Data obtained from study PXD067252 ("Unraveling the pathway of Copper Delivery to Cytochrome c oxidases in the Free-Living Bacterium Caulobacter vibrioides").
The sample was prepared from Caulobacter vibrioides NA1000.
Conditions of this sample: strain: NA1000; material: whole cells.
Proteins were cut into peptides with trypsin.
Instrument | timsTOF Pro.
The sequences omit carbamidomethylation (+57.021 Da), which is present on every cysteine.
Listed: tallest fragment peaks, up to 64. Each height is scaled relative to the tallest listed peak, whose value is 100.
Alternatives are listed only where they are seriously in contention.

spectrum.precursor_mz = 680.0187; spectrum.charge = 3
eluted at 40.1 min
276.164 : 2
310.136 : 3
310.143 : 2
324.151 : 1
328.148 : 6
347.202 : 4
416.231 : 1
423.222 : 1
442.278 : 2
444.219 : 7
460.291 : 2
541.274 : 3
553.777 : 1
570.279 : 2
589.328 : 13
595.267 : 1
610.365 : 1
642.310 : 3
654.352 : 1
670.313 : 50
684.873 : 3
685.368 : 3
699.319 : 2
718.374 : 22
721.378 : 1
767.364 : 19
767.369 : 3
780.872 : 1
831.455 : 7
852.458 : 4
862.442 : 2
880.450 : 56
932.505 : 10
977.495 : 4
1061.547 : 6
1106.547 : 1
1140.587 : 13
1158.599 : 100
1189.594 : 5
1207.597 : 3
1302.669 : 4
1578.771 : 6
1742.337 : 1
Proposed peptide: ARTDPEPLPETIEELATR
Reliability: very high
Mods: none | Formula: C87H144N24O32 | Calculated mass: 2037.0378 Da | Error: -1.8 ppm | Share of listed intensity explained: 90% | Bond coverage: 13 of 17 | Protein's organism: Caulobacter vibrioides | Measured neutral mass: 2037.034 Da | Order not shown by the fragments: A1-D4, T17-R18
Peak labels: y2 = 276.164, PET internal = 328.148, y3 = 347.202, y7++ = 416.231, y4-H2O = 442.278, b4 = 444.219, y4 = 460.291, b5 = 541.274, b10++ = 553.777, PETIE internal = 570.279, y5 = 589.328, b6 = 670.313, y12++ = 684.873, PETIEE internal = 699.319, y6 = 718.374, b7 = 767.369, b14-H2O++ = 780.872, y7 = 831.455, a8 = 852.458, b8-H2O = 862.442, b8 = 880.450, y8 = 932.505, b9 = 977.495, y9 = 1061.547, b10 = 1106.547, y10-H2O = 1140.587, y10 = 1158.599, b11-H2O = 1189.594, b11 = 1207.597, b12-H2O = 1302.669, b14 = 1578.771